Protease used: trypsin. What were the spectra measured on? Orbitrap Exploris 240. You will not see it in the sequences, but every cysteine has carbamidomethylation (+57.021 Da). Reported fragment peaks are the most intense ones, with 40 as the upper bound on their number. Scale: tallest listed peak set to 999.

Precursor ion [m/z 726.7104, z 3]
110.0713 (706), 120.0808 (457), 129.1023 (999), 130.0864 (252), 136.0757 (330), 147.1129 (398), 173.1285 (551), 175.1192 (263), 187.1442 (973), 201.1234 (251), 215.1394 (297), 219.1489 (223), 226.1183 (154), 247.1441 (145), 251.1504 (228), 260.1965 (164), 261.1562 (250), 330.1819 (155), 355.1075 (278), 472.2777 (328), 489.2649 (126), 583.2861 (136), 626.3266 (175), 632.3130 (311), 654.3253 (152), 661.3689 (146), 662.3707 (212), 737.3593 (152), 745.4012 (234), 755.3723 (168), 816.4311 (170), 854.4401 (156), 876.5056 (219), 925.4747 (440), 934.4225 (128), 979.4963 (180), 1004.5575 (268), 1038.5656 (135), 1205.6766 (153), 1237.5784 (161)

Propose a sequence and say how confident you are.
SLSSHAATLGSQLADLHLDNK (confidence 99%)

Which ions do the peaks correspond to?
110.0713: imm(H)
129.1023: y1-H2O
130.0864: y1-NH3
147.1129: y1
173.1285: a2
201.1234: b2
261.1562: y2
489.2649: y4
583.2861: b6
626.3266: y5
654.3253: b7
737.3593: b8-H2O
755.3723: b8
854.4401: y7
925.4747: b10
1038.5656: y9
Probably mixed in: TIEEYAICPDLK (2+, m/z 726.36): b2 215.1394, y2 260.1965, y4 472.2777, y5 632.3130, y7 816.4311, y8 979.4963, y10 1237.5784